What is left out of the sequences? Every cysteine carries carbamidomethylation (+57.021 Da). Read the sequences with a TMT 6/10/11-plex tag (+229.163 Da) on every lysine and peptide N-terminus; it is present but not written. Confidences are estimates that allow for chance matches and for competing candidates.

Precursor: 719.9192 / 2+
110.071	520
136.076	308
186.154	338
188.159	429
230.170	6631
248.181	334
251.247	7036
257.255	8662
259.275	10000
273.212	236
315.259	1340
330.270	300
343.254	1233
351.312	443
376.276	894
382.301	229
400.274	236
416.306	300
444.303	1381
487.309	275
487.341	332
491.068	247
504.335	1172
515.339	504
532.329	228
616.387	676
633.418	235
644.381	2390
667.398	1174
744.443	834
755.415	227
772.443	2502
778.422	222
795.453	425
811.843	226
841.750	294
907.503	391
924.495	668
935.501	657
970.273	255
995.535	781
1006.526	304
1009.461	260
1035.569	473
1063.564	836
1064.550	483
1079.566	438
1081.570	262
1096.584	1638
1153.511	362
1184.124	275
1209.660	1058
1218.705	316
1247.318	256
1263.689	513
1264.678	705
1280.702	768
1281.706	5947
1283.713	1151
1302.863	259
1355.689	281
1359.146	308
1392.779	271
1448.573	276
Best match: LTAEQYQK
How sure: 99%
Modified residues: only the fixed ones; Precursor error: +0.4 ppm; Intensity explained: 39%; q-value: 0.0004; Taxon: Mytilus galloprovincialis; Precursor neutral mass: 1437.824 Da
Peak labels: imm(Y) at 136.076 | whole tag at 230.170 | a1 at 315.259 | b1 at 343.254 | y1 at 376.276 | a2 at 416.306 | b2 at 444.303 | y2-NH3 at 487.309 | a3 at 487.341 | y2 at 504.335 | b3 at 515.339 | a4 at 616.387 | b4 at 644.381 | y3 at 667.398 | a5 at 744.443 | b5-NH3 at 755.415 | b5 at 772.443 | y4 at 795.453 | a6 at 907.503 | y5 at 924.495 | b6 at 935.501 | y6 at 995.535 | a7 at 1035.569 | b7 at 1063.564 | y7-NH3 at 1079.566 | y7 at 1096.584

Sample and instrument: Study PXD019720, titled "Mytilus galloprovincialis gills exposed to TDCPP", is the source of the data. The sample material stems from Mytilus galloprovincialis. Sample conditions: run type: fraction series; material: gills; mixed conditions: control, solvent control (acetone) and TDCPP 10 µg/L at 7 and 28 days; extract: high pH reversed-phase peptide fraction; fraction: fraction 5. The protein sample was treated with trypsin for digestion. Mass spectrometer: LTQ Orbitrap Elite.